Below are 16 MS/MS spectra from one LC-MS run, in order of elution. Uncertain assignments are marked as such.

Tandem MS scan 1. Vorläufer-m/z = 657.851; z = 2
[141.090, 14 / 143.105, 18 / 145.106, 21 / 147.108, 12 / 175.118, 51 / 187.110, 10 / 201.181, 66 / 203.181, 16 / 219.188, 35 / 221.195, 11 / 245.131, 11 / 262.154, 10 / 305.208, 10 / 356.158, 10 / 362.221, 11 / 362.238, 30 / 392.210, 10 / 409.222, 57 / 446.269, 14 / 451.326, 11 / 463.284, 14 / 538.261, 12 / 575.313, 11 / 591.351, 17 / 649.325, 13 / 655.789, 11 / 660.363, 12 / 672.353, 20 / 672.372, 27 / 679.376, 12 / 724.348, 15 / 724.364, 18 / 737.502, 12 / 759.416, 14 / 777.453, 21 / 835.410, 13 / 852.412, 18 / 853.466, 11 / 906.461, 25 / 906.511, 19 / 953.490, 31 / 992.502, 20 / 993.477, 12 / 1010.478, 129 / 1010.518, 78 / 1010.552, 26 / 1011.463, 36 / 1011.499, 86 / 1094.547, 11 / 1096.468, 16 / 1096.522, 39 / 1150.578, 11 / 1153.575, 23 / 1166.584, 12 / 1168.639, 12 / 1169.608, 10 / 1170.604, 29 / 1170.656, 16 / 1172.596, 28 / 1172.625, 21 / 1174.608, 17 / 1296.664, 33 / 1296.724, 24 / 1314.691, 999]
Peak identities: 175.118 (y1) | 262.154 (y2) | 409.222 (y3) | 538.261 (y4) | 724.364 (y6) | 852.412 (y7) | 953.490 (y8) | 362.238 (b1) | 463.284 (b2) | 591.351 (b3) | 777.453 (b5) | 835.410 (y7-NH3) | 660.363 (b4-H2O) | 759.416 (b5-H2O) | 649.325 (parent-NH3 2+)
Hits:
1. (itraq8)-GTQSVEFSR | 0.90
Modifications: an iTRAQ 8-plex tag on the N-terminus | Theoretical neutral mass: 1313.6882 Da | Share of listed intensity explained: 13% | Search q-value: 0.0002 | Residues whose order the peaks leave open: S4-V5

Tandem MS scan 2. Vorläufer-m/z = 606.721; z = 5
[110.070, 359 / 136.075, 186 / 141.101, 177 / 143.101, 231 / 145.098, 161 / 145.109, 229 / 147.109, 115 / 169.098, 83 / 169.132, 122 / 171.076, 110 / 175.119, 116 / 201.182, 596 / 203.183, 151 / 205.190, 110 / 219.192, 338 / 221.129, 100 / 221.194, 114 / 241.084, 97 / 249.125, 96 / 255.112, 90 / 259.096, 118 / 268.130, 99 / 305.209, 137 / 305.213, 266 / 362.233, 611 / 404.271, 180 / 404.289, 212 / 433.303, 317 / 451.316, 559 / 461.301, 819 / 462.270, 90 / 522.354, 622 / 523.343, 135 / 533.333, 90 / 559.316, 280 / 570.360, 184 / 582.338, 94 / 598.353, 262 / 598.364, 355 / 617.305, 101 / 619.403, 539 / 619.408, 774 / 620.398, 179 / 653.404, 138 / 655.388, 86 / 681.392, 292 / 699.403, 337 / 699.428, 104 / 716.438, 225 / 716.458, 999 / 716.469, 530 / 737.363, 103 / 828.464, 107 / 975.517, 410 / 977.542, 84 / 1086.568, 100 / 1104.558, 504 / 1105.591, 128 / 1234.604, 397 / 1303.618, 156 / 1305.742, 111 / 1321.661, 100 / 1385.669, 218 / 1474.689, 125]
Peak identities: 175.119 (y1) | 462.270 (y4) | 559.316 (y5) | 582.338 (y8 2+) | 1305.742 (y10) | 404.289 (b1) | 533.333 (b2) | 136.075 (immonium Y) | 305.213 (intact tag)
Hits:
1. (itraq8)-VEGGGGYDRDLETAAAGDK(itraq8)PSTVR | 0.90
Modifications: an iTRAQ 8-plex tag on the N-terminus and an iTRAQ 8-plex tag on K19 | Theoretical neutral mass: 3028.5675 Da | Share of listed intensity explained: 9% | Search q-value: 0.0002 | Residues whose order the peaks leave open: G3-A14, G17-K19, S21-V23
Further peaks fit a co-eluting peptide: (itraq8)-GVHTFEEESTSPVPPAK(itraq8) (4+), giving 451.316 (y1) | 461.301 (b2) | 522.354 (y2) | 598.364 (b3) | 619.408 (y3) | 716.458 (y4) | 975.517 (b6) | 1104.558 (b7)

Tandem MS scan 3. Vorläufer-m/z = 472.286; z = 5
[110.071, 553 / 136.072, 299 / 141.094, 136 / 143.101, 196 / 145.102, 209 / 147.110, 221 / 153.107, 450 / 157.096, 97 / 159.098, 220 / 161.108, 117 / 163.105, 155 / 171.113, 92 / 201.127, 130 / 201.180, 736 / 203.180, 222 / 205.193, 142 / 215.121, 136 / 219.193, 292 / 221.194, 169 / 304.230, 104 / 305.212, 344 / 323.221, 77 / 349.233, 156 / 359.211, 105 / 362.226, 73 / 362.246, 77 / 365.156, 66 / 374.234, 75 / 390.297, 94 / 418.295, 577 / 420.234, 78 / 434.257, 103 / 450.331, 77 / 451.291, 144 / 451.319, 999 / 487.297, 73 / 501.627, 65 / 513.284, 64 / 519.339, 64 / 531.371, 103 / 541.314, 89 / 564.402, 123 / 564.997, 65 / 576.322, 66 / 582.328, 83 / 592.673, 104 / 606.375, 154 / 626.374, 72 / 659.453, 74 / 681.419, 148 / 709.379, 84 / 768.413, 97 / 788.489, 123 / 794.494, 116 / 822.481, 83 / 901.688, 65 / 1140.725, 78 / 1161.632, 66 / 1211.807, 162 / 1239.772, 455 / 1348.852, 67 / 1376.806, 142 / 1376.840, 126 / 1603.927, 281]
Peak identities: 451.319 (y1) | 564.402 (y2) | 418.295 (b1) | 531.371 (b2) | 788.489 (b5) | 1140.725 (b8) | 1239.772 (b9) | 1376.840 (b10) | 541.314 (b13 3+) | 564.997 (b14 3+) | 1603.927 (b13-H2O) | 390.297 (a1) | 110.071 (immonium H) | 305.212 (intact tag)
Hits:
1. (itraq8)-LLGAEVRPVHSGTATLK(itraq8) | 0.99
Modifications: an iTRAQ 8-plex tag on the N-terminus and an iTRAQ 8-plex tag on K17 | Theoretical neutral mass: 2356.4052 Da | Share of listed intensity explained: 36% | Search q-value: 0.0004 | Residues whose order the peaks leave open: G3-E5, V6-P8, S11-T13

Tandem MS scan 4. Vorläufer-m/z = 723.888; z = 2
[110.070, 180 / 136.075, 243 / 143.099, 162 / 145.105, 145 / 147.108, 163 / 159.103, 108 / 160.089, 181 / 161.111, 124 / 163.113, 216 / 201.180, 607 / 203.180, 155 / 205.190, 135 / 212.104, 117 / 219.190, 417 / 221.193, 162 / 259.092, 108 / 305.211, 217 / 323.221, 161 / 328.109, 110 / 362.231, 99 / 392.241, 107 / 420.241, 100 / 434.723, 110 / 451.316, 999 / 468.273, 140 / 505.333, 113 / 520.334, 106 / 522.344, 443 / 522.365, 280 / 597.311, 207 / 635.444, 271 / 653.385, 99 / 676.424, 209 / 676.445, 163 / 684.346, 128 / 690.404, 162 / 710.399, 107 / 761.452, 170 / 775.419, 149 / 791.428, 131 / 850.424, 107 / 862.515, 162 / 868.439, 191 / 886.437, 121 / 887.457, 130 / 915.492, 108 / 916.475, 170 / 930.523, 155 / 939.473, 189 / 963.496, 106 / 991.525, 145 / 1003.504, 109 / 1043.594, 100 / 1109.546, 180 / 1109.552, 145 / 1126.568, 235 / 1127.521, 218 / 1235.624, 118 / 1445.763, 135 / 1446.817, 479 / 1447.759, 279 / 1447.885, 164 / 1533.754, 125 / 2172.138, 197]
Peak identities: 468.273 (b1) | 597.311 (b2) | 684.346 (b3) | 886.437 (b5) | 868.439 (b5-H2O) | 939.473 (b6-H2O) | 136.075 (immonium Y) | 305.211 (intact tag)
Hits:
1. (itraq8)-YESTTASTLVA | 0.90
Modifications: an iTRAQ 8-plex tag on the N-terminus | Theoretical neutral mass: 1445.7556 Da | Share of listed intensity explained: 12% | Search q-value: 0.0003 | Residues whose order the peaks leave open: A6-A11

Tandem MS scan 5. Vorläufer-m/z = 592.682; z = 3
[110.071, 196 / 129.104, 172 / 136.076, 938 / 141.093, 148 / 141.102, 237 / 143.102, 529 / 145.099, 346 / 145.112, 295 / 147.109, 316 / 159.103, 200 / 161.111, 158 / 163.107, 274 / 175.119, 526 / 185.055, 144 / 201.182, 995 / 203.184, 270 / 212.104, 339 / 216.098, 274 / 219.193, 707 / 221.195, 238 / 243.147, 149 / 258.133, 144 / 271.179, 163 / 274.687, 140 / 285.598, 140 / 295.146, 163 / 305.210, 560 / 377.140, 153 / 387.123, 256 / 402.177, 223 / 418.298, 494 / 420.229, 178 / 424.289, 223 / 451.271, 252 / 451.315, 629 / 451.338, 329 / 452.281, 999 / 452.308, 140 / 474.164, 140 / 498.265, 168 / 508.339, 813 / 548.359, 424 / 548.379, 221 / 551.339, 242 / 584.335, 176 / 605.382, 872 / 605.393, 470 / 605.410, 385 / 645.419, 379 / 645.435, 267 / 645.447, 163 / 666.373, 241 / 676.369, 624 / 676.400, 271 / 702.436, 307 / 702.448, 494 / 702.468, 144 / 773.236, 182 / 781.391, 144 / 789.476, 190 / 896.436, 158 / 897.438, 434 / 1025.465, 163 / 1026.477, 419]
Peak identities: 451.315 (y1) | 548.379 (y2) | 274.687 (y2 2+) | 645.419 (y3) | 418.298 (b1) | 676.369 (b3) | 789.476 (b4) | 305.210 (intact tag)
Hits:
1. (itraq8)-IEEIQVDPPK(itraq8) | 0.60
2. (itraq8)-LEEIQVDPPK(itraq8) | 0.30
These differ only by I and L, which have the same mass.

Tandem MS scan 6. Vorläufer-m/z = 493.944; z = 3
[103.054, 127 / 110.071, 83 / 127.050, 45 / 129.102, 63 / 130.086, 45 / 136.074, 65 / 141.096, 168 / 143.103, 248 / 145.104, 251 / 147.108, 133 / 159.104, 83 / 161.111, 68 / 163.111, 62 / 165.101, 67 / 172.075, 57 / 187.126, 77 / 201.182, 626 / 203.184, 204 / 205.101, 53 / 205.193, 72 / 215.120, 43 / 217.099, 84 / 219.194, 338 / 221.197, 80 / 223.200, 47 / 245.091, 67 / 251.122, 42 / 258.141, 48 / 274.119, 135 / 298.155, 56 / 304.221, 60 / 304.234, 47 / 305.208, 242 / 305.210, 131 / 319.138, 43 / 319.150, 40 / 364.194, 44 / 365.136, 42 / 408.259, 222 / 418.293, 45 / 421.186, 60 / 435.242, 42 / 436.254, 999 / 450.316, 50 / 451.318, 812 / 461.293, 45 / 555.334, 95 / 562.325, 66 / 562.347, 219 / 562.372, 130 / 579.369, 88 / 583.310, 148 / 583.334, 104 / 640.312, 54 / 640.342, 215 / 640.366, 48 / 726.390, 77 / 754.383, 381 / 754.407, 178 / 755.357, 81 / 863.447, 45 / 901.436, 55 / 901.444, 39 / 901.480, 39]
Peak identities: 451.318 (y1) | 579.369 (y2) | 436.254 (b1) | 583.310 (b2) | 640.342 (b3) | 754.383 (b4) | 901.444 (b5) | 562.347 (y2-NH3) | 408.259 (a1) | 555.334 (a2) | 726.390 (a4) | 319.138 (FGN internal) | 305.210 (intact tag)
Hits:
1. (itraq8)-MFGNFQK(itraq8) | 0.99
Modifications: an iTRAQ 8-plex tag on the N-terminus and an iTRAQ 8-plex tag on K7 | Theoretical neutral mass: 1478.8165 Da | Share of listed intensity explained: 41% | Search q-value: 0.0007 | Residues whose order the peaks leave open: none

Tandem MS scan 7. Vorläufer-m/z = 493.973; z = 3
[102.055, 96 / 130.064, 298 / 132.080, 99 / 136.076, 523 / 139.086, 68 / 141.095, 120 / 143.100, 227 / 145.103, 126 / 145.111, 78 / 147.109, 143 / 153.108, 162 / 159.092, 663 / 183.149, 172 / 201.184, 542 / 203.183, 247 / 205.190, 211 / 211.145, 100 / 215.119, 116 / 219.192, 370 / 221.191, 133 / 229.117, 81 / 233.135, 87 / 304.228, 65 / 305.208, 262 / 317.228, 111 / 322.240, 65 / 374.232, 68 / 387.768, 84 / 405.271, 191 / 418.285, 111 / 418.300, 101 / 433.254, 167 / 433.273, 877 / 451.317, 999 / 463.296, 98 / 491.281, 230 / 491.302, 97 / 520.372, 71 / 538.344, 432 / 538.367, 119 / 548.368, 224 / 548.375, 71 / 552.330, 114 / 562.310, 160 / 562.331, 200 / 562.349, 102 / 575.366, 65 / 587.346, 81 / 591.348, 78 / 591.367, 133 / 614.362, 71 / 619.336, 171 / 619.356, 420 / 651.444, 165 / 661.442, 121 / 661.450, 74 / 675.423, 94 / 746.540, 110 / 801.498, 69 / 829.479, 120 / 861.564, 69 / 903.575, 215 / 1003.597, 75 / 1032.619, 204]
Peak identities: 451.317 (y1) | 538.344 (y2) | 651.444 (y3) | 861.564 (y5) | 433.273 (b1) | 619.356 (b2) | 829.479 (b4) | 405.271 (a1) | 591.348 (a2) | 159.092 (immonium W)
Hits:
1. (itraq8)-QWPLISK(itraq8) | 0.98
Modifications: an iTRAQ 8-plex tag on the N-terminus and an iTRAQ 8-plex tag on K7 | Theoretical neutral mass: 1478.9071 Da | Share of listed intensity explained: 33% | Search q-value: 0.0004 | Residues whose order the peaks leave open: P3-L4

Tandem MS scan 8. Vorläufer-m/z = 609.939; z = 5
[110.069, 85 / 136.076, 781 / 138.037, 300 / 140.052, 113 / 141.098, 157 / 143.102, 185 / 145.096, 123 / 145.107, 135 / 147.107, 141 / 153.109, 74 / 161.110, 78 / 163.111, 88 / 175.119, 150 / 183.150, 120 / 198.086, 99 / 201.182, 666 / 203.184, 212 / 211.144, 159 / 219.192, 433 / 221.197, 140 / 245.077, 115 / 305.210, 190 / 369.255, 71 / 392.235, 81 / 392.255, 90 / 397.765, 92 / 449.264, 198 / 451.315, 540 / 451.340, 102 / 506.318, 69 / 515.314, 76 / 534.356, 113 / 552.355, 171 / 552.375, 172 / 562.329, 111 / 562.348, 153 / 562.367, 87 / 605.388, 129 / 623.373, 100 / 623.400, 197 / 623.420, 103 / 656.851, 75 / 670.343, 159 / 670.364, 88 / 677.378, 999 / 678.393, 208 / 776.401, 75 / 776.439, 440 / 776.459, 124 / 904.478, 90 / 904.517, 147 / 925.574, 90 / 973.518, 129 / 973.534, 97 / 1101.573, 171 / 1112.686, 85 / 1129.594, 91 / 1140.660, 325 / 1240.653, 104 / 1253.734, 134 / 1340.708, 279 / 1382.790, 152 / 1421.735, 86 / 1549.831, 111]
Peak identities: 175.119 (y1) | 1421.735 (y9) | 369.255 (b1 2+) | 397.765 (b2 2+) | 925.574 (b3) | 1140.660 (b5) | 1253.734 (b6) | 1382.790 (b7) | 562.329 (b5-NH3 2+) | 305.210 (intact tag)
Hits:
1. (itraq8)-K(itraq8)GMSQLELEDEVQDDLK(itraq8)R | 0.90
Modifications: an iTRAQ 8-plex tag on the N-terminus, an iTRAQ 8-plex tag on K1 and an iTRAQ 8-plex tag on K17 | Theoretical neutral mass: 3044.6580 Da | Share of listed intensity explained: 12% | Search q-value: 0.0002 | Residues whose order the peaks leave open: S4-Q5, L8-E9, D10-K17

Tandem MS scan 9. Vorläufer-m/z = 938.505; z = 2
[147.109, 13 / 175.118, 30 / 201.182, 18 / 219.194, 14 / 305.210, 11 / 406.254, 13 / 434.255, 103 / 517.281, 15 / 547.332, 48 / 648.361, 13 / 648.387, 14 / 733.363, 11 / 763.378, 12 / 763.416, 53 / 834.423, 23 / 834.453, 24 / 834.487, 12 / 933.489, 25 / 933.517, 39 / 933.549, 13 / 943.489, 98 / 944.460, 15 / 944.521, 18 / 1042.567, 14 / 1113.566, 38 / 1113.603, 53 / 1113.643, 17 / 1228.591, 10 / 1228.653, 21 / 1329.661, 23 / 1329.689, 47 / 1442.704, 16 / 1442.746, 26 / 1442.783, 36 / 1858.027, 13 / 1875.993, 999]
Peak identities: 175.118 (y1) | 517.281 (y5) | 943.489 (y9) | 1042.567 (y10) | 1113.603 (y11) | 1329.661 (y13) | 1442.746 (y14) | 434.255 (b1) | 547.332 (b2) | 648.387 (b3) | 763.416 (b4) | 834.453 (b5) | 933.517 (b6) | 406.254 (a1) | 1875.993 (parent)
Hits:
1. (itraq8)-EITDAVPISEVAGDR | 0.99
Modifications: an iTRAQ 8-plex tag on the N-terminus | Theoretical neutral mass: 1874.9892 Da | Share of listed intensity explained: 80% | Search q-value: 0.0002 | Residues whose order the peaks leave open: P7-E10, V11-D14

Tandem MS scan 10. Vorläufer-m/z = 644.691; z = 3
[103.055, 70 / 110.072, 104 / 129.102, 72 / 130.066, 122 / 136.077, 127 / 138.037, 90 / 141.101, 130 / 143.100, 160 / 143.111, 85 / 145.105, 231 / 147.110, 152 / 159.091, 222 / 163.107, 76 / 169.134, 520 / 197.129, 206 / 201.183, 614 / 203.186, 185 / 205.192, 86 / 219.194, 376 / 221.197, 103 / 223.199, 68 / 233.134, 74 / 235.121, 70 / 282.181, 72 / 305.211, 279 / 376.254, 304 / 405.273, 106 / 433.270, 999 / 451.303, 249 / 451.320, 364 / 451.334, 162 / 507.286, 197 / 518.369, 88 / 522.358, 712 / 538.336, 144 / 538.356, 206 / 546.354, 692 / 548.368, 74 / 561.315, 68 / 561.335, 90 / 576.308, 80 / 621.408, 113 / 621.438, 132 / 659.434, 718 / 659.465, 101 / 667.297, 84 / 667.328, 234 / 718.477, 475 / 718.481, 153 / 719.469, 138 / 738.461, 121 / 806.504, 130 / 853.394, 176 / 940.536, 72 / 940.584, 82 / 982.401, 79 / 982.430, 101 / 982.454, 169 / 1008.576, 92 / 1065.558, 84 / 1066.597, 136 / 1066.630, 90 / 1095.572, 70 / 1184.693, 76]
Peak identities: 451.320 (y1) | 538.356 (y2) | 738.461 (y4) | 376.254 (b1) | 507.286 (b2) | 667.328 (b3) | 853.394 (b4) | 982.454 (b5) | 159.091 (immonium W)
Hits:
1. (itraq8)-AMC(cam)WELVSISK(itraq8) | 0.99
Modifications: an iTRAQ 8-plex tag on the N-terminus, carbamidomethylation on C3 and an iTRAQ 8-plex tag on K11 | Theoretical neutral mass: 1931.0470 Da | Share of listed intensity explained: 16% | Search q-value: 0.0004 | Residues whose order the peaks leave open: L6-V7, S8-I9

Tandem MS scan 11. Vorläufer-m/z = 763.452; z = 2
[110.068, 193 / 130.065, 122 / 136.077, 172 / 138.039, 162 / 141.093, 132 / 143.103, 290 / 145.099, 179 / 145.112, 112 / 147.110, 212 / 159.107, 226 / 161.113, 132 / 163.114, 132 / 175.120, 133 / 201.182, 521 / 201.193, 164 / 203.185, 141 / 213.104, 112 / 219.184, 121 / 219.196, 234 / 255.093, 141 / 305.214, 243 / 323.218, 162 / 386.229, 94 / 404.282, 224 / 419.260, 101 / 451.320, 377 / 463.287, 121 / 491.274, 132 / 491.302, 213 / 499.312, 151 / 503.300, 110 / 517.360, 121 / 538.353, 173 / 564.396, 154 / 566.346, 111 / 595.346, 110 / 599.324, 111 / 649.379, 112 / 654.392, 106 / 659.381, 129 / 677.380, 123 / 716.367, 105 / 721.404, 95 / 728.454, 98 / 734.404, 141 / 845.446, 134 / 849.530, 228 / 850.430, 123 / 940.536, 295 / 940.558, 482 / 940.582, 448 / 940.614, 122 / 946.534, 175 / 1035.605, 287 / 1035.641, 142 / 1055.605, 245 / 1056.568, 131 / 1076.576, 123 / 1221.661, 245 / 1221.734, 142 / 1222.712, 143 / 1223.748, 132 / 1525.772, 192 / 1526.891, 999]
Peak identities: 451.320 (y1) | 849.530 (y5) | 1035.605 (y6) | 491.302 (b1) | 677.380 (b2) | 734.404 (b3) | 946.534 (b5) | 649.379 (a2) | 305.214 (intact tag)
Hits:
1. (itraq8)-WWGLVEK(itraq8) | 0.70
2. (itraq8)-WWGIVEK(itraq8) | 0.20
These differ only by I and L, which have the same mass.

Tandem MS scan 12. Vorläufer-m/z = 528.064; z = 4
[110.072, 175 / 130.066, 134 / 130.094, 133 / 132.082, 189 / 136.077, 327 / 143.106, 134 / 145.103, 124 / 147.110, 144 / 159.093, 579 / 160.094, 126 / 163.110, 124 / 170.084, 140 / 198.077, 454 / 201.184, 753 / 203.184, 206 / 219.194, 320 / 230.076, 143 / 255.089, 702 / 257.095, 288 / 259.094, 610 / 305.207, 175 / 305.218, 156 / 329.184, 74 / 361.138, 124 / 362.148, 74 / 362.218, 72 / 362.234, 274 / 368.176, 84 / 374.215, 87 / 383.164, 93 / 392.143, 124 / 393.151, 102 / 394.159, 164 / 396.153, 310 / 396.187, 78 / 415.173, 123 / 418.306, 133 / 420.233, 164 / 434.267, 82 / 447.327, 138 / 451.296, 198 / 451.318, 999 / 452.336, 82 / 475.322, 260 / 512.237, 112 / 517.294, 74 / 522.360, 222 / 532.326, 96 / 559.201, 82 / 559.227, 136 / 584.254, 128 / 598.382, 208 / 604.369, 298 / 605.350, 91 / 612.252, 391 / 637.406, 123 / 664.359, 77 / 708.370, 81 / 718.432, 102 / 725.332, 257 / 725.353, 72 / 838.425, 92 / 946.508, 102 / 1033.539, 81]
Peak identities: 451.318 (y1) | 522.360 (y2) | 362.234 (b1) | 475.322 (b2) | 604.369 (b3) | 946.508 (b6) | 1033.539 (b7) | 447.327 (a2)
Hits:
1. (itraq8)-GLELNDSIQSLLAK(itraq8) | 0.99
Modifications: an iTRAQ 8-plex tag on the N-terminus and an iTRAQ 8-plex tag on K14 | Theoretical neutral mass: 2108.2302 Da | Share of listed intensity explained: 19% | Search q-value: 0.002 | Residues whose order the peaks leave open: L4-D6, I8-L12

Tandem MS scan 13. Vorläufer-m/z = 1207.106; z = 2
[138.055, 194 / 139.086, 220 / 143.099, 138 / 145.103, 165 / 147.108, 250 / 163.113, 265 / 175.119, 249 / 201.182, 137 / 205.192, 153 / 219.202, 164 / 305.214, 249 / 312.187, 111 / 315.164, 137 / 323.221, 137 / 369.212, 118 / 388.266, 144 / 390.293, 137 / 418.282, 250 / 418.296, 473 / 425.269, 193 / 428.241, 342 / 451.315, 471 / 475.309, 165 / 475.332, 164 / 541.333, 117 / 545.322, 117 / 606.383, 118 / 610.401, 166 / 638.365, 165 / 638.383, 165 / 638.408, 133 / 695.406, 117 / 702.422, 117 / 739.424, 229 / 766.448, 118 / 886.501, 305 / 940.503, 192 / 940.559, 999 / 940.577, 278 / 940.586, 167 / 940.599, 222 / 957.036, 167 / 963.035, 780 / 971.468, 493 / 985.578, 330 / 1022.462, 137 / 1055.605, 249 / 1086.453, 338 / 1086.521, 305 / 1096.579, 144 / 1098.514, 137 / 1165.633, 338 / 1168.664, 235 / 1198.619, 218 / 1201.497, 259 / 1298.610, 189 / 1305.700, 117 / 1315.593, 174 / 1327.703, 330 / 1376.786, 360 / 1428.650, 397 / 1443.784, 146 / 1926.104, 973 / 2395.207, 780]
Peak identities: 175.119 (y1) | 425.269 (y3) | 971.468 (y7) | 1201.497 (y9) | 1428.650 (y11) | 418.296 (b1) | 638.383 (b3) | 739.424 (b4) | 886.501 (b5) | 985.578 (b6) | 1327.703 (b9) | 305.214 (intact tag)
Hits:
1. (itraq8)-LGYTFVNIDDC(cam)WAELHR | 0.99
Modifications: an iTRAQ 8-plex tag on the N-terminus and carbamidomethylation on C11 | Theoretical neutral mass: 2412.1839 Da | Share of listed intensity explained: 22% | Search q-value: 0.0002 | Residues whose order the peaks leave open: G2-Y3, N7-I8, C11-E14, L15-H16

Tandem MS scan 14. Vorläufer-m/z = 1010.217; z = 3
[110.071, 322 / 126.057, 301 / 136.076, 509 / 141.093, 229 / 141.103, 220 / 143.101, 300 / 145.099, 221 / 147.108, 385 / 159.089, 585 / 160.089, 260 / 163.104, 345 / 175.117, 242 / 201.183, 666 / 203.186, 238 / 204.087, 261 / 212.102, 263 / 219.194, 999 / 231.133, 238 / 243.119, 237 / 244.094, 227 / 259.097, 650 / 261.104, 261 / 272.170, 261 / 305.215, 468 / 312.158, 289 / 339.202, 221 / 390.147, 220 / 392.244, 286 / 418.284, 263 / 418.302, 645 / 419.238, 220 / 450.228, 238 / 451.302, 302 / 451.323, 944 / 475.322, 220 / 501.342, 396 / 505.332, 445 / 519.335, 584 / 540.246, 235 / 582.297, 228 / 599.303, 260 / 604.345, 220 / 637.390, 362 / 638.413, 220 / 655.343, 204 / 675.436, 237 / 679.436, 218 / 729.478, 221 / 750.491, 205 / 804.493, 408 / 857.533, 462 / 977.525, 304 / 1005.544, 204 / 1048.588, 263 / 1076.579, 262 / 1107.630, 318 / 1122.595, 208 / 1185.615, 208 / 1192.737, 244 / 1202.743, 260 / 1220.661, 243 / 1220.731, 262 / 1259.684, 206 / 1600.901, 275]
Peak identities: 451.323 (y1) | 637.390 (y2) | 750.491 (y3) | 1122.595 (y6) | 418.302 (b1) | 519.335 (b2) | 729.478 (b4) | 857.533 (b5) | 1107.630 (b7) | 1220.731 (b8) | 501.342 (b2-H2O) | 339.202 (PLQ internal) | 136.076 (immonium Y) | 159.089 (immonium W)
Hits:
1. (itraq8)-LTPLQYSLWLDSQGEDQIWK(itraq8) | 0.99
Modifications: an iTRAQ 8-plex tag on the N-terminus and an iTRAQ 8-plex tag on K20 | Theoretical neutral mass: 3027.6167 Da | Share of listed intensity explained: 29% | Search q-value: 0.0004 | Residues whose order the peaks leave open: P3-L4, Y6-S7, W9-G14, E15-Q17

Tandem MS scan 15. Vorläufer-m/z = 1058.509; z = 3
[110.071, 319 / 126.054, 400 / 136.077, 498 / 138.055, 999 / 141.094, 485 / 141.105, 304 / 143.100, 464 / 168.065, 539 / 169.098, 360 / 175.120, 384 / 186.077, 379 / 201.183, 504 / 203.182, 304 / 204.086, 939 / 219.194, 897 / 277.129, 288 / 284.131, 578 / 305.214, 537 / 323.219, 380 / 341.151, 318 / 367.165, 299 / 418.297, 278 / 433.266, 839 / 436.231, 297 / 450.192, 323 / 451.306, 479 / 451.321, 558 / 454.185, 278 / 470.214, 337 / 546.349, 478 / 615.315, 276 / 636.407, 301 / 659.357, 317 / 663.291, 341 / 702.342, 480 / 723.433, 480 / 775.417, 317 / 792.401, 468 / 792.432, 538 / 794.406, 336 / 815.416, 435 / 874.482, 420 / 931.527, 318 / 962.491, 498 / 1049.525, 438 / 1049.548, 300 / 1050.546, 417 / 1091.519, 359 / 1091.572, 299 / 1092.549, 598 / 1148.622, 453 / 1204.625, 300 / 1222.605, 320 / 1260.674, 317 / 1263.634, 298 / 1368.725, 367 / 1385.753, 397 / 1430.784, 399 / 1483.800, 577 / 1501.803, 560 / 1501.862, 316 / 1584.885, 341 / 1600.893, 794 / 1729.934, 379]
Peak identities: 175.120 (y1) | 615.315 (y5) | 702.342 (y6) | 815.416 (y7) | 962.491 (y8) | 1091.519 (y9) | 1204.625 (y10) | 433.266 (b1) | 546.349 (b2) | 792.432 (b4) | 1049.525 (b7) | 1263.634 (b9) | 110.071 (immonium H) | 136.077 (immonium Y) | 305.214 (intact tag)
Hits:
1. (itraq8)-QLMDAADVDGNGSIDYIEFISATMHR | 0.90
Modifications: an iTRAQ 8-plex tag on the N-terminus | Theoretical neutral mass: 3172.5112 Da | Share of listed intensity explained: 24% | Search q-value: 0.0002 | Residues whose order the peaks leave open: M3-D4, A5-D7, V8-D9, G10-Y16, A22-H25

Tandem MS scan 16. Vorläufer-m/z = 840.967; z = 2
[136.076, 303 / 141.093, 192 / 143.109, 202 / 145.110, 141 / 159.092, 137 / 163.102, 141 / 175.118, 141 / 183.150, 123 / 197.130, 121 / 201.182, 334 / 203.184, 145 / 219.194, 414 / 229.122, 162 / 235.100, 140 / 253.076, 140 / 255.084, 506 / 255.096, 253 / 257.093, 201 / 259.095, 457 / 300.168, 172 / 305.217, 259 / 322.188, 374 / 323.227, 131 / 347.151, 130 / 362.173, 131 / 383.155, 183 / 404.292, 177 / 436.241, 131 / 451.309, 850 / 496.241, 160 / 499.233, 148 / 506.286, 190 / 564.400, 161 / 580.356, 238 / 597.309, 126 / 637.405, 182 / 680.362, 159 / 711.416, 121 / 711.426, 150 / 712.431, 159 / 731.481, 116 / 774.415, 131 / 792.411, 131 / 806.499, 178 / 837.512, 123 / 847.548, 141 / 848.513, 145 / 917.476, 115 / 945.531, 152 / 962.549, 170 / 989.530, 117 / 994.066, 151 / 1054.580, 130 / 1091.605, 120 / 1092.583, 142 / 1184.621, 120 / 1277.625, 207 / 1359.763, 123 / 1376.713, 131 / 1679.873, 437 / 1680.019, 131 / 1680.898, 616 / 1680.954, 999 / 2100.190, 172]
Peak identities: 175.118 (y1) | 322.188 (y2) | 1091.605 (y10) | 1277.625 (y12) | 1359.763 (b11)
Hits:
1. (itraq8)-VADLAAQISADFR | 0.65
2. none of these | 0.35

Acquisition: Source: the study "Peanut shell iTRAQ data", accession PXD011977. This one is from Arachis hypogaea. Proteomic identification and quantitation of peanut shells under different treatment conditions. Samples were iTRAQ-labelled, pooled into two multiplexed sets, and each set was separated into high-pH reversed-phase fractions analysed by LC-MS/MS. The digest was prepared with trypsin. The experiment used TripleTOF 5600 as its mass spectrometer.